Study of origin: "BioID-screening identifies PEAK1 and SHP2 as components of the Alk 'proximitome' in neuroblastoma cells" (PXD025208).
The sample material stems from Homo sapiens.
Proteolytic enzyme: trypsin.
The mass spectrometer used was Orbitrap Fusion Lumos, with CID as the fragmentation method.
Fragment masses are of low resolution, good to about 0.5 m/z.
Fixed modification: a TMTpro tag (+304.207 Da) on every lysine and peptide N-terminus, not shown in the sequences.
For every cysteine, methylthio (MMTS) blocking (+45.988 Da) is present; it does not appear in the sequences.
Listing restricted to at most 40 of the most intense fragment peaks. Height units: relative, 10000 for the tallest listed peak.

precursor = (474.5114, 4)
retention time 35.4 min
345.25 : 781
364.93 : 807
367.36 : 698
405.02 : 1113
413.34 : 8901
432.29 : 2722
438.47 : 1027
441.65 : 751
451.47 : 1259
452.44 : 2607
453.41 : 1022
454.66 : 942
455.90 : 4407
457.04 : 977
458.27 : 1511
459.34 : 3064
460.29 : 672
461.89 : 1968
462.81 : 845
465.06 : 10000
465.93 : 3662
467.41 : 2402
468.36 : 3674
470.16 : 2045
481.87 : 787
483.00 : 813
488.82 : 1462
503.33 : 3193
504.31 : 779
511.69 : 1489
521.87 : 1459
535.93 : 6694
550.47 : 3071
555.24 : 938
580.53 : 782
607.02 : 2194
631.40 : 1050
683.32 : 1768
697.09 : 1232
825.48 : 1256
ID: YSQIHHPPQASVAR - near certain
Modified residues: only the fixed ones
Chemical formula: C78[13C]7H132N24[15N]2O23
Backbone bonds with an ion: 11 of 13
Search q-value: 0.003
Protein: Erbin (ERBIN, Q96RT1)
Position in protein: 1270-1283
Species: Homo sapiens
Measured neutral mass: 1894.016 Da
Termini: one end was not made by the enzyme
Peak identities: 345.25 -> y3; 364.93 -> y7^2+; 367.36 -> y10^3+; 413.34 -> y8^2+; 432.29 -> y4; 465.06 -> b9^3+; 467.41 -> b5^2+; 468.36 -> b1; 470.16 -> precursor-H2O^4+; 481.87 -> y9^2+; 503.33 -> y5; 504.31 -> y5 M+1; 535.93 -> b6^2+; 550.47 -> y10^2+; 555.24 -> b2; 607.02 -> y11^2+; 631.40 -> y6; 683.32 -> b3; 697.09 -> b9^2+; 825.48 -> y8 or b12^2+